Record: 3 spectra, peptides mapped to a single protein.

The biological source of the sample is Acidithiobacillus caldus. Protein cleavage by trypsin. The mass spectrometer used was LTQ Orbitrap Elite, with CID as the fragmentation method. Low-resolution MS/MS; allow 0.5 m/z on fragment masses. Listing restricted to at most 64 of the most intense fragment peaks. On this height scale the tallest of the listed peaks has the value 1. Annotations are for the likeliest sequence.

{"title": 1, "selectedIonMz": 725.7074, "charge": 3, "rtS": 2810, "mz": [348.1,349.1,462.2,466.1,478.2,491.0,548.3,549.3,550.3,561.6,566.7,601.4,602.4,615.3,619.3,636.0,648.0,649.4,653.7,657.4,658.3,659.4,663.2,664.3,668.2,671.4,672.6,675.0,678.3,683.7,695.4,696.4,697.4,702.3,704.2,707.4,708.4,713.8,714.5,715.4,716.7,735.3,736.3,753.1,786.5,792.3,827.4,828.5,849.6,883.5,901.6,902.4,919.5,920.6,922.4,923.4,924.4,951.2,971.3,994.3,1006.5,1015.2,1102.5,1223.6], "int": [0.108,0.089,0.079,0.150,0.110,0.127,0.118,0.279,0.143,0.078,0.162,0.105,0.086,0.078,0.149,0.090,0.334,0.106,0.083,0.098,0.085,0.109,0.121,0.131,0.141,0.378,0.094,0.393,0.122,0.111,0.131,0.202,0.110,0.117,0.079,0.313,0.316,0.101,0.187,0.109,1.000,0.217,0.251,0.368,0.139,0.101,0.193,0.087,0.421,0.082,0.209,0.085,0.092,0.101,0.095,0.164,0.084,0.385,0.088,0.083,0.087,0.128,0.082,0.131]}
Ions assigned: 849.6 y(16)²⁺, 675.0 y(13)²⁺, 951.2 b(18)²⁺, 671.4 y(6), 753.1 b(14)²⁺, 648.0 y(18)³⁺, 901.6 b(17)²⁺, 827.4 b(7), 714.5 b(6), 923.4 y(8), 786.5 y(7), 695.4 b(13)²⁺, 1015.2 b(19)²⁺, 548.3 y(10)²⁺, 478.2 b(4), 715.4 b(6) isotope, 792.3 b(15)-H2O²⁺, 672.6 y(6) isotope, 971.3 y(18)²⁺, 828.5 b(7) isotope, 462.2 y(8)²⁺, 615.3 b(5)
ID: AYGWHVIPGVDGHDPEAVKK (99%)

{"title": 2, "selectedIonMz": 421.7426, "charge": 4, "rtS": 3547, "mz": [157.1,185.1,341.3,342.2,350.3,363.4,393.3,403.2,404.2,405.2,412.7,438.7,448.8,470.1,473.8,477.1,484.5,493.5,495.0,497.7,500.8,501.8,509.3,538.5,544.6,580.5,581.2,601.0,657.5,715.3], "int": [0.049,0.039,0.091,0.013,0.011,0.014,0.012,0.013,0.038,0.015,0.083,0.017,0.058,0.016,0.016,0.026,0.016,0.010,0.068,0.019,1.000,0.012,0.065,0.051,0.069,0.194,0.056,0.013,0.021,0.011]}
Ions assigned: 500.8 y(13)³⁺, 580.5 b(6)-NH3, 341.3 y(3), 544.6 y(9)²⁺, 509.3 y(8)²⁺, 448.8 b(12)³⁺, 538.5 y(14)³⁺, 157.1 a(2), 185.1 b(2), 477.1 y(12)³⁺, 657.5 y(11)²⁺
ID: AIADLIAEFRKDPPK (99%)

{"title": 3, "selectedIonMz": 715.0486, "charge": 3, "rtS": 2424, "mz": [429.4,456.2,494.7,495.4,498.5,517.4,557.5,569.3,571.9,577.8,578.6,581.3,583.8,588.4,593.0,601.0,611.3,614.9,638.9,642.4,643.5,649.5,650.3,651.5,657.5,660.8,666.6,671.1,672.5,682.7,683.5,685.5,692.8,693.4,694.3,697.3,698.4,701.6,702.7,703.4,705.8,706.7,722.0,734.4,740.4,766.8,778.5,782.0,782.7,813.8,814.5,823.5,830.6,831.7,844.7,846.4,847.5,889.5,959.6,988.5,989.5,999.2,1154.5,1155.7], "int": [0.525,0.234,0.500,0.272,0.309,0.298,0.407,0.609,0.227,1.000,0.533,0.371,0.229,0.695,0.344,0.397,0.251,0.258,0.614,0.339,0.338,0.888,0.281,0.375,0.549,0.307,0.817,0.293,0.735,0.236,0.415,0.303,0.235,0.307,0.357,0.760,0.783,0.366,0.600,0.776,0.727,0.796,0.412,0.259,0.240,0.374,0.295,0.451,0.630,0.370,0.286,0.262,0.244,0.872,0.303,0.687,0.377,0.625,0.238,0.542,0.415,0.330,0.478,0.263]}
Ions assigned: 649.5 y(12)²⁺, 831.7 y(16)²⁺, 588.4 y(5), 846.4 b(9), 638.9 y(18)³⁺, 657.5 b(14)²⁺, 782.0 y(15)²⁺, 722.0 b(15)²⁺, 557.5 b(12)²⁺, 601.0 y(11)²⁺, 847.5 b(9) isotope, 581.3 b(6), 813.8 b(17)²⁺, 701.6 y(6), 593.0 b(13)²⁺, 999.2 b(20)²⁺, 517.4 y(4), 778.5 b(16)²⁺, 830.6 y(7), 959.6 y(8), 583.8 b(13)-H2O²⁺
ID: AGTHDVHGAPLGAEEIALTRK (99%)

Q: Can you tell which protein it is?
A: Transketolase (BAE27_14770, A0A1E7YWH2).

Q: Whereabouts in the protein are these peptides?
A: AYGWHVIPGVDGHDPEAVKK (208-227), AGTHDVHGAPLGAEEIALTRK (256-276), AIADLIAEFRKDPPK (341-355).

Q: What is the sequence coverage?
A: Sequence coverage: 56/665 residues, 8%.